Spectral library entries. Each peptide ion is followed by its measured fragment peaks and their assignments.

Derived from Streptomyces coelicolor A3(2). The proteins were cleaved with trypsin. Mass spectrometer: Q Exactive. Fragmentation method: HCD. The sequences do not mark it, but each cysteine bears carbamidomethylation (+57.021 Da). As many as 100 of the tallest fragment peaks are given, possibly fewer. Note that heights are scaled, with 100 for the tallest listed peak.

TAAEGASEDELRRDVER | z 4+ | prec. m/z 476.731
100.075 : 6
101.071 : 43 internal GA-CO
102.055 : 37 E immonium
110.060 : 3
110.071 : 22
112.086 : 14 R-NH3 immonium
113.070 : 3
115.021 : 3
115.086 : 20 internal AA-CO
116.070 : 7
120.080 : 17
126.054 : 3
127.086 : 8
129.065 : 7 internal GA
129.101 : 25
130.096 : 2
131.081 : 4
136.075 : 7
140.081 : 2
141.065 : 4
141.101 : 2
143.080 : 10 internal AA
143.117 : 2
145.084 : 2
145.096 : 100 a2
147.112 : 3
155.080 : 16 b2-H2O
157.107 : 7 y1-H2O
158.091 : 12 y1-NH3
160.041 : 2
165.101 : 2
169.060 : 7 internal EG-H2O
171.075 : 2
173.091 : 70 b2
175.118 : 50 y1
178.052 : 17
187.070 : 8 internal EG
187.106 : 3
189.085 : 3 internal SE-CO
198.122 : 2
199.070 : 4 internal SE-H2O
199.107 : 3
201.085 : 20 internal AE
201.122 : 7
210.024 : 2
212.101 : 3
217.080 : 8 internal SE
226.117 : 3 b3-H2O
234.143 : 6
240.096 : 3 internal AEG-H2O
244.128 : 6 b3
245.075 : 3 internal ED
248.111 : 2
253.165 : 8
258.106 : 12 internal AEG
258.144 : 2
304.161 : 3 y2
315.182 : 4 y7^3
332.105 : 3 internal SED
358.195 : 10 y8^3
385.215 : 2 y3-H2O
396.542 : 5 y9^3
403.226 : 20 y3
415.250 : 7
458.743 : 2
463.760 : 4 y7-NH3^2
468.562 : 7 y11^3
473.277 : 2
486.234 : 3
492.578 : 3
501.227 : 6 b6
511.251 : 11 y13^3
511.915 : 11
518.253 : 7 y4
519.774 : 3
528.282 : 7 y8-NH3^2
536.790 : 8 y8^2
537.299 : 2
541.289 : 2
548.263 : 6
548.593 : 7
554.262 : 7 y14^3
556.319 : 2
566.266 : 3
577.940 : 8 y15^3
578.276 : 10 y15^3 13C
584.312 : 10
585.792 : 8 y9-NH3^2
632.335 : 2
650.318 : 7 y10-NH3^2
672.321 : 6
688.324 : 3
693.835 : 8 b13^2
702.342 : 3 y11^2
708.344 : 2
736.358 : 6
757.862 : 10 y13-NH3^2
766.363 : 4 y13^2
766.872 : 10
801.371 : 2
Conf.: 0.99